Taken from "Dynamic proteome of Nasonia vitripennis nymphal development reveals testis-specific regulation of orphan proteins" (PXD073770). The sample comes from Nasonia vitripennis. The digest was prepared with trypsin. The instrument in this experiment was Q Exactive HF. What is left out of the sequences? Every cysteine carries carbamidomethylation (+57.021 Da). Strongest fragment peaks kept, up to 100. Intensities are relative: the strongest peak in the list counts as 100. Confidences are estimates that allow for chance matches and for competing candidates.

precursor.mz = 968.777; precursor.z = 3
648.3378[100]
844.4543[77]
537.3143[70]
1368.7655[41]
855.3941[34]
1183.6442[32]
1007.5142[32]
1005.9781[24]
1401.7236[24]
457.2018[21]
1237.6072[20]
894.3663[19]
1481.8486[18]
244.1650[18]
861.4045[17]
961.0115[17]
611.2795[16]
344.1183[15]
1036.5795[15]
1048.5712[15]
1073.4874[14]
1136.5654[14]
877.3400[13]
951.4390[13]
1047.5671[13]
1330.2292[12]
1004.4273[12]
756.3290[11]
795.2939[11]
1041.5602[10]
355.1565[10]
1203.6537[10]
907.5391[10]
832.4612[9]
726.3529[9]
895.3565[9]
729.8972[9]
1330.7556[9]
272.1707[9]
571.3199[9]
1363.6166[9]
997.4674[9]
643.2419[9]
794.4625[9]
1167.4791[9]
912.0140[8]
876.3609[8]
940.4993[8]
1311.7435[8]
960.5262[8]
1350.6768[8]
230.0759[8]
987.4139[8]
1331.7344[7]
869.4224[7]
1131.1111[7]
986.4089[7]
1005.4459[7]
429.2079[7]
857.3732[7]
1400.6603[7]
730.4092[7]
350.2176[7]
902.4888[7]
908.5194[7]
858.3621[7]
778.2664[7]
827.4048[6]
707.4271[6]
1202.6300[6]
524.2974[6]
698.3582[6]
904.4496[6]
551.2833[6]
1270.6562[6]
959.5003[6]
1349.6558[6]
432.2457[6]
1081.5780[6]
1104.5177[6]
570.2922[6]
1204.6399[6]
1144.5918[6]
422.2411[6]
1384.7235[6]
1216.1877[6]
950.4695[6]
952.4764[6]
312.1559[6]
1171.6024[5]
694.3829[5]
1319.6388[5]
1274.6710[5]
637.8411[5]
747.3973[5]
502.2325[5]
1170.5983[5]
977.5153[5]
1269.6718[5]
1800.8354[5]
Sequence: SSEM[+15.9949]NVMVPIGNNDYTEYPVPEQFK, 50% or SSEMNVM[+15.9949]VPIGNNDYTEYPVPEQFK, 45%
The fragments leave the site open.
Neutral mass: 2903.309 Da
Ion assignments (first sequence): {"internal-NND": 344.1183, "y3": 422.2411, "internal-PEQF": 502.2325, "y4": 551.2833, "internal-PIGNND": 611.2795, "y5": 648.3378, "y6": 747.3973, "b7-NH3": 778.2664, "b7": 795.2939, "y7": 844.4543, "b8-H2O": 876.3609, "b8-NH3": 877.3400, "b8": 894.3663, "y17-NH3^2+": 997.4674, "y17^2+": 1005.9781, "y8": 1007.5142, "b10": 1104.5177, "y9": 1136.5654, "y10": 1237.6072, "y11": 1400.6603, "y15": 1800.8354}